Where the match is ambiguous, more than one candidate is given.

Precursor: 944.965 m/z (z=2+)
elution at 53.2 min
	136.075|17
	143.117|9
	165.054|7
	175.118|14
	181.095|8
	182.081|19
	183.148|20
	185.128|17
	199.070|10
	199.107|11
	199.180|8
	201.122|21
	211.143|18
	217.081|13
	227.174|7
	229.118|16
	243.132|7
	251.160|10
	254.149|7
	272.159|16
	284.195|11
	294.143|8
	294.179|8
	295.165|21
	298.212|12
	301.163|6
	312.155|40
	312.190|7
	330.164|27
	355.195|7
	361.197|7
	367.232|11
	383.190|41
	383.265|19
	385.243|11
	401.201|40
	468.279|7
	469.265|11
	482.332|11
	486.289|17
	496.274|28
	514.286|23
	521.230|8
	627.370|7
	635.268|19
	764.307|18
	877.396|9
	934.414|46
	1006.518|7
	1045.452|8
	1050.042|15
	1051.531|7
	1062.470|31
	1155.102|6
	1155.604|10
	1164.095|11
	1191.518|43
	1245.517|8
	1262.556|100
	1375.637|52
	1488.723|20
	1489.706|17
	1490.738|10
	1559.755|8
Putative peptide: ESLALIAEQGLENC(+57.02)WR, probability 99%
Formula: C81H129N23O27S
Monoisotopic mass: 1887.9149 Da
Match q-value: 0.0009
Matched peaks: 175.118 (y1) | 185.128 (int. LA) | 199.070 (b2-H2O) | 199.180 (int. LI-CO) | 201.122 (int. SL) | 217.081 (b2) | 227.174 (int. LI) | 243.132 (int. LE) | 254.149 (int. SLA-H2O) | 272.159 (int. SLA) | 298.212 (int. LAL) | 312.155 (b3-H2O) | 330.164 (b3) | 361.197 (y2) | 383.190 (b4-H2O) | 385.243 (int. SLAL) | 401.201 (b4) | 486.289 (a5) | 496.274 (b5-H2O) | 514.286 (b5) | 521.230 (y3) | 627.370 (b6) | 635.268 (y4) | 764.307 (y5) | 877.396 (y6) | 934.414 (y7) | 1045.452 (y8-NH3) | 1062.470 (y8) | 1191.518 (y9) | 1245.517 (y10-NH3) | 1262.556 (y10) | 1375.637 (y11) | 1488.723 (y12) | 1559.755 (y13)

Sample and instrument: Conditions of this sample: material: liver. The digest was prepared with trypsin. The data were collected using HCD fragmentation.